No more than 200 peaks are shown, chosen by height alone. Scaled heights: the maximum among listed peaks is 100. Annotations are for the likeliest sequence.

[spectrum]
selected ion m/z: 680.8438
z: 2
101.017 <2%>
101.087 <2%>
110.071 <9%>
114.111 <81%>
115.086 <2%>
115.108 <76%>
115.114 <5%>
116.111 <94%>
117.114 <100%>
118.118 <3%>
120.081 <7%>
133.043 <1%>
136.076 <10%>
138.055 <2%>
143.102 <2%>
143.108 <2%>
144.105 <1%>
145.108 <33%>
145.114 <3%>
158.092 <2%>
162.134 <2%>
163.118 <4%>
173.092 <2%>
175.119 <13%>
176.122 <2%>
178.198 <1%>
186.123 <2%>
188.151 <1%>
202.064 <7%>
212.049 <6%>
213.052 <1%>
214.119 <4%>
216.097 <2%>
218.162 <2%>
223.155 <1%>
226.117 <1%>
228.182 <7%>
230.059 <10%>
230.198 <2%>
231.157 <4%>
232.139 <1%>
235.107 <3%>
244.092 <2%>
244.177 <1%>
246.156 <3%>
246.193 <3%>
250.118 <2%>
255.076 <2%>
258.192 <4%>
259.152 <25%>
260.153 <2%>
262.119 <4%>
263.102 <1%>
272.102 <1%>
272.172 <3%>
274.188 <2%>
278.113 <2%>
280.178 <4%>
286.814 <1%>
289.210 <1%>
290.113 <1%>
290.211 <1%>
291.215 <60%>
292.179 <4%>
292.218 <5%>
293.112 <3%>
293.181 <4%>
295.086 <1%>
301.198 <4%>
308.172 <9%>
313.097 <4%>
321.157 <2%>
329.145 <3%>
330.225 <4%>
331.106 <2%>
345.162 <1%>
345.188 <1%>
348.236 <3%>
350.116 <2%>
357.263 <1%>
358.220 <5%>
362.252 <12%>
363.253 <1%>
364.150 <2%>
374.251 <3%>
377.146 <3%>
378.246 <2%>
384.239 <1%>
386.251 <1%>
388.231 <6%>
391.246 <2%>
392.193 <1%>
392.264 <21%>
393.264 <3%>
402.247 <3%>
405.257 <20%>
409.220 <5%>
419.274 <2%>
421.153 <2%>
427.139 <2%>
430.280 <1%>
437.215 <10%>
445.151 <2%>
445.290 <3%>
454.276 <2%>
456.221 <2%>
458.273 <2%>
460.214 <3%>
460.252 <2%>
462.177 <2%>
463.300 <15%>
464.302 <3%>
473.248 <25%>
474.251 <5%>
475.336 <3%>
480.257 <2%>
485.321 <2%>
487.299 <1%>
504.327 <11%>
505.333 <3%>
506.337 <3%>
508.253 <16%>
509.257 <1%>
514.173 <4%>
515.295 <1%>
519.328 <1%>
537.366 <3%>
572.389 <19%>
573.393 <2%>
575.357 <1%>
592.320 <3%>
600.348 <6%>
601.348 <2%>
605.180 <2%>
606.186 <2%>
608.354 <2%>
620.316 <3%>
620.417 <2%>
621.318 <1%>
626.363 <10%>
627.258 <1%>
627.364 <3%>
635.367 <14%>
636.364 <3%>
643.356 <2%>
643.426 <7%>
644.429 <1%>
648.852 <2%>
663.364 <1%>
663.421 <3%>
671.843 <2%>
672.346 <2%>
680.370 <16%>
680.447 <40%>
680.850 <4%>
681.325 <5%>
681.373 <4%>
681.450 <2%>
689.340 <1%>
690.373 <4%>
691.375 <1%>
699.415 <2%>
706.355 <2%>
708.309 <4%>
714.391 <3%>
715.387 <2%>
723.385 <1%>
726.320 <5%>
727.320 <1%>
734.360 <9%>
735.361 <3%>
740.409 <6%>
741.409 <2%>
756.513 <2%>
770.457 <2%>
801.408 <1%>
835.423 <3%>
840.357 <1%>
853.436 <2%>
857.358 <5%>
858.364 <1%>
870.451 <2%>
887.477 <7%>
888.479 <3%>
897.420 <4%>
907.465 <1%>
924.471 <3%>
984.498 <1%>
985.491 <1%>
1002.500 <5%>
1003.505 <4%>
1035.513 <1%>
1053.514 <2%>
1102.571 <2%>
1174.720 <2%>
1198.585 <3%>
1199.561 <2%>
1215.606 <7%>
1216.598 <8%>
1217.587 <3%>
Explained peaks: tag reporter = 117.114; tag reporter = 116.111; tag reporter = 114.111; tag reporter = 115.108; y1 = 291.215; whole tag = 145.108; y2 = 405.257; b3 = 508.253; y4 = 635.367; y3 = 504.327; b2 = 437.215; Imm-Y = 136.076; b1 = 308.172; y2-NH3 = 388.231; b4 = 726.320; tag reporter = 115.114; y1 isotope = 292.218; a2 = 409.220; b5 = 857.358; b4-H2O = 708.309; a1 = 280.178; y6 = 924.471; y3 isotope = 505.333; tag reporter isotope = 118.118; y7 = 1053.514; parent-H2O²⁺ = 671.843; y5 = 853.436; internal AW[+31.9898]M = 421.153; a3 = 480.257; y1-NH3 = 274.188; parent-H2O²⁺ isotope = 672.346; b3 isotope = 509.257; y3-NH3 = 487.299; b4 isotope = 727.320; y7-H2O = 1035.513; b5 isotope = 858.364
Match: [+144.1021]-YEAW[+31.9898]MVNK[+144.1021] 90%
Chemical formula: C56[13C]6H93N13[15N]2O17S; Monoisotopic mass: 1359.6737 Da; Precursor error: -0.4 ppm; Backbone bonds with an ion: 7 of 7; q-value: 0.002; Protein: Diazepam-binding inhibitor-like 5 (Dbil5, O09035); Protein positions: 56-63; Taxon: Mus musculus; Precursor neutral mass: 1359.673 Da; Order not fixed by the main ion series: none

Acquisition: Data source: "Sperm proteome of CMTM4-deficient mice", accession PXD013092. The biological source of the sample is Mus musculus. Conditions of this sample: material: sperm; itraq mix: Cmtm4 knockout and wild type. The proteins underwent trypsin digestion. The instrument was Q Exactive.